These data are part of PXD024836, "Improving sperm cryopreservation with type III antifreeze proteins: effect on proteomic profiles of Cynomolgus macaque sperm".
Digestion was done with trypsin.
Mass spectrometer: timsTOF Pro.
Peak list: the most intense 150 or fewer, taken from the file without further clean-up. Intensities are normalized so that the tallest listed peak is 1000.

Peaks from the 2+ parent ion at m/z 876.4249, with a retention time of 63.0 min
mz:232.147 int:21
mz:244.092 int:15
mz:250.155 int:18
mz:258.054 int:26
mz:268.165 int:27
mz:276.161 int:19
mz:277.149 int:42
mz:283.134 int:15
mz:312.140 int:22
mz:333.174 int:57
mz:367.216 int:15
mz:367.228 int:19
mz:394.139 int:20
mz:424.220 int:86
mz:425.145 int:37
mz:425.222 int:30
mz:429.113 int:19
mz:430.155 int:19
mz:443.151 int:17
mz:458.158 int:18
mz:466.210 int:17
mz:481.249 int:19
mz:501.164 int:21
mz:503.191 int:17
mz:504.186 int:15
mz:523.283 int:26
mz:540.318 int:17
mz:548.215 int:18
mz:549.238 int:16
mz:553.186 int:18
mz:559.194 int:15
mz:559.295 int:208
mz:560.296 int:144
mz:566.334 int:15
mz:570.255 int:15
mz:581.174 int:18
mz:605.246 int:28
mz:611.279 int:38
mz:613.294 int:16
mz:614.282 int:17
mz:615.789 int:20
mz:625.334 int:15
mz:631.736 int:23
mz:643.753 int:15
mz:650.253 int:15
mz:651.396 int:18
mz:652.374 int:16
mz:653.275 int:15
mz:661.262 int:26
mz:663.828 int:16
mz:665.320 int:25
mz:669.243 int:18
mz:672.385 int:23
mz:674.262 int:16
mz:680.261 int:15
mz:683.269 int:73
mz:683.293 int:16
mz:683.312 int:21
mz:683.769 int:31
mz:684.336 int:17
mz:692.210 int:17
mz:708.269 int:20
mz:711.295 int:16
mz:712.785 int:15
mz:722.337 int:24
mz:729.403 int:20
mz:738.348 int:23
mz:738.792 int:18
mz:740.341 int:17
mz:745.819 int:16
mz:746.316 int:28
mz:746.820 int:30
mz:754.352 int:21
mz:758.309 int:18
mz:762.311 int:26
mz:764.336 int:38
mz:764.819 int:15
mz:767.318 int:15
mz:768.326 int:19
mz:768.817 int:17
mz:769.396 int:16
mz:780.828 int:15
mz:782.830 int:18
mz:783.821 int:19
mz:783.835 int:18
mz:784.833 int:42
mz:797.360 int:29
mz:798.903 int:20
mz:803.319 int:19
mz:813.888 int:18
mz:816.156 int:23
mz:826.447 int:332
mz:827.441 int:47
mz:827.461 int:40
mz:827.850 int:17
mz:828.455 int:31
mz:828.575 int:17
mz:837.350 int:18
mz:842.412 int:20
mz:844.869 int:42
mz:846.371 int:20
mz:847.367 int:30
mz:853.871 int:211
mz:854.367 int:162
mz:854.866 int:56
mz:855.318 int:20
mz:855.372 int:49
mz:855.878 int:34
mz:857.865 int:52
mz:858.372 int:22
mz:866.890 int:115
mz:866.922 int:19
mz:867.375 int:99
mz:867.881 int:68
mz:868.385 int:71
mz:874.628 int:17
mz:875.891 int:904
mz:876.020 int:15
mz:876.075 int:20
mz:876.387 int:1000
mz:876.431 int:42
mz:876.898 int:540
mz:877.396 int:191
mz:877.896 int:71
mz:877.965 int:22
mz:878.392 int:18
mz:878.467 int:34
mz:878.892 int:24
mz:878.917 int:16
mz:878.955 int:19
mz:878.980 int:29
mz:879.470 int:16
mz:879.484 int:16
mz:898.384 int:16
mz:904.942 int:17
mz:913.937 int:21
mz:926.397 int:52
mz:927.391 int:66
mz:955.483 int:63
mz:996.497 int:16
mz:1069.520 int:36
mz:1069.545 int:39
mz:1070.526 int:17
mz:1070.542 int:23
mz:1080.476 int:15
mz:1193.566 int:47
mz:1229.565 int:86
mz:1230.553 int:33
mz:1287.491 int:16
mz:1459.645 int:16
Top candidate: LYFVC(cam)NEPGLPWTR (prob. 99%)
Mods: carbamidomethylation on C5 | Formula: C82H118N20O21S | Calculated mass: 1750.8501 Da | Intensity explained: 19% | Cleavages seen: 10 of 13 | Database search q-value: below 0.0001 | Order not fixed by the main ion series: L1-Y2, P11-W12, T13-R14
Assigned peaks: y(7)+ at 826.45, y(4)+ at 559.30, y(4)+ isotope at 560.30, b(3)+ at 424.22, y(10)+ at 1229.57, y(8)+ at 955.48, b(7)+ at 926.40, b(10)+ at 1193.57, b(2)+ at 277.15, y(9)+ at 1069.55, b(3)+ isotope at 425.22, b(6)+ at 797.36, PGL internal at 268.17, b(4)+ at 523.28, b(5)-H2O+ at 665.32, y(9)+ isotope at 1070.54, y(5)+ at 672.39, y(12)++ at 738.35, b(5)+ at 683.31, y(6)+ at 729.40, y(2)+ at 276.16, b(12)-NH3+ at 1459.65, b(9)+ at 1080.48